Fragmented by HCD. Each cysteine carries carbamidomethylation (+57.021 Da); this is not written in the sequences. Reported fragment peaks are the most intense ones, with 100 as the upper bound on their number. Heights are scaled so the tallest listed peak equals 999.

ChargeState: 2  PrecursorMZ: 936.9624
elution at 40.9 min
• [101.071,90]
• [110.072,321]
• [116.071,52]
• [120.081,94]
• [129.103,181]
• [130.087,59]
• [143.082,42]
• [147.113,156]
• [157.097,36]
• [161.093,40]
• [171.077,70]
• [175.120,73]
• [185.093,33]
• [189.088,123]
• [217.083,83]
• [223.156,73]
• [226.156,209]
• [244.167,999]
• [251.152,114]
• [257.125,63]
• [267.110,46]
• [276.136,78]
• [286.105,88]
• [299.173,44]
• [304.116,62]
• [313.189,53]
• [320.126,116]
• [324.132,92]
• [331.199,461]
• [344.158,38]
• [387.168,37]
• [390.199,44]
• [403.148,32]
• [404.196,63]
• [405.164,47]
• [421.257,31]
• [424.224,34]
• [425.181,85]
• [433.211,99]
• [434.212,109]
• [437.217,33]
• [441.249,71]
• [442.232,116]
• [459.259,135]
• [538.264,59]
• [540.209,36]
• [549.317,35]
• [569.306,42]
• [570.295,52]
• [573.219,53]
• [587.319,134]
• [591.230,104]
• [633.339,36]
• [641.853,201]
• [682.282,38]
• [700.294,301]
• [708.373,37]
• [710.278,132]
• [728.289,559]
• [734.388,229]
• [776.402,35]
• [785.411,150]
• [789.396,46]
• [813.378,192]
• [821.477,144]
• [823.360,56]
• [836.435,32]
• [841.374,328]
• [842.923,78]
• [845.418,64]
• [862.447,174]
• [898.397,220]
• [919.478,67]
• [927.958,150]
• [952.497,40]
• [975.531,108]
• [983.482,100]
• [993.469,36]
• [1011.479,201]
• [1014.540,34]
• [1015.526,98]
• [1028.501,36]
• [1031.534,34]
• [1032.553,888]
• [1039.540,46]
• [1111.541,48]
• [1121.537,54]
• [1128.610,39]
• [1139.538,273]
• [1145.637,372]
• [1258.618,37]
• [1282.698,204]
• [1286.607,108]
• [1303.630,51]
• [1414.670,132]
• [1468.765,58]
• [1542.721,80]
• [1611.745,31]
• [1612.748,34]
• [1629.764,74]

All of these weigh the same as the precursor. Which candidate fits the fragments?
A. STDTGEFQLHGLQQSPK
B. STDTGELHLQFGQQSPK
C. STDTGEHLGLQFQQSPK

STDTGEHLGLQFQQSPK, listed as C.

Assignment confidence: firm
Identified fragments: 101.071: imm Q; 110.072: imm H; 120.081: imm F; 129.103: y(1)-H2O; 130.087: y(1)-NH3; 147.113: y(1); 157.097: SP-CO internal; 161.093: a(2); 171.077: b(2)-H2O; 185.093: SP internal; 189.088: b(2); 217.083: TD internal; 223.156: HL-CO internal; 226.156: y(2)-H2O; 244.167: y(2); 251.152: HL internal; 257.125: QQ internal; 267.110: EH internal; 276.136: QF internal; 286.105: b(3)-H2O; 299.173: GLQ internal; 304.116: b(3); 313.189: y(3)-H2O; 324.132: GEH internal; 331.199: y(3); 344.158: QQS internal; 403.148: DTGE internal; 404.196: QFQ internal; 405.164: b(4); 421.257: HLGL internal; 425.181: TGEH internal; 437.217: GEHL internal; 441.249: y(4)-H2O; 442.232: y(4)-NH3; 459.259: y(4); 569.306: y(5)-H2O; 570.295: y(5)-NH3; 573.219: b(6)-H2O; 587.319: y(5); 591.230: b(6); 633.339: y(11)-NH3++; 641.853: y(11)++; 700.294: a(7); 710.278: b(7)-H2O; 728.289: b(7); 734.388: y(6); 776.402: y(14)-H2O++; 785.411: y(14)++; 813.378: a(8); 823.360: b(8)-H2O; 841.374: b(8); 842.923: y(15)++; 845.418: y(7)-NH3; 862.447: y(7); 898.397: b(9); 927.958: precursor-H2O++; 975.531: y(8); 983.482: a(10); 993.469: b(10)-H2O; 1011.479: b(10); 1014.540: y(9)-H2O; 1015.526: y(9)-NH3; 1032.553: y(9); 1111.541: a(11); 1121.537: b(11)-H2O; 1128.610: y(10)-NH3; 1139.538: b(11); 1145.637: y(10); 1258.618: a(12); 1282.698: y(11); 1286.607: b(12); 1414.670: b(13); 1468.765: y(13); 1542.721: b(14); 1611.745: b(15)-H2O; 1612.748: b(15)-H2O 13C; 1629.764: b(15)